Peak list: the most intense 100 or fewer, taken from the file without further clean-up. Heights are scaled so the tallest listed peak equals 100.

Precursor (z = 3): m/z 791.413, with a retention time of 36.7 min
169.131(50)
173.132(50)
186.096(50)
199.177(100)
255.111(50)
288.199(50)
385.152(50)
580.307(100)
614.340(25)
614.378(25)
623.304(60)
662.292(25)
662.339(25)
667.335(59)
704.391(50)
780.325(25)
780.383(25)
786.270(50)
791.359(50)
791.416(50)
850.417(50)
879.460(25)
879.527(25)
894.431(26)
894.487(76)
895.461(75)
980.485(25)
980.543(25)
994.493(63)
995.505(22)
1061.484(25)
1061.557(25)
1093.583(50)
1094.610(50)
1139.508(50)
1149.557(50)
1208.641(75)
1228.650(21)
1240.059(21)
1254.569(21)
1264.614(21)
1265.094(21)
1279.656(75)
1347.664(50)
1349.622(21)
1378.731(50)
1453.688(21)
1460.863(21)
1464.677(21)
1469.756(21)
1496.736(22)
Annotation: y2 +IR = 288.199; y4 +YE = 580.307; y10 = 1208.641; y11 +A = 1279.656; y12 +V = 1378.731; b6 = 667.335; b9 +PMV = 994.493; b10 +V = 1093.583; b13-H2O = 1347.664; a2 = 199.177; prec+++ = 791.416
Best match: LINDPNPMVVANSLNSLYEIR
Match probability: 0.90
Modifications: none
Molecular formula: C104H170N28O33S
Monoisotopic mass: 2371.2206 Da
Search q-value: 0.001
Observed mass: 2371.217 Da
Residues whose order the peaks leave open: L1-N6, P7-V9, N12-L17, Y18-E19, I20-R21

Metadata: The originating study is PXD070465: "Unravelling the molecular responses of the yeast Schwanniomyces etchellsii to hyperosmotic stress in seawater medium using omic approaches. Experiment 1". Experimental condition: organism: Schwanniomyces etchellsii; strain: CECT 11406; material: yeast cells. The sample was digested using trypsin. MS used: TripleTOF 6600+.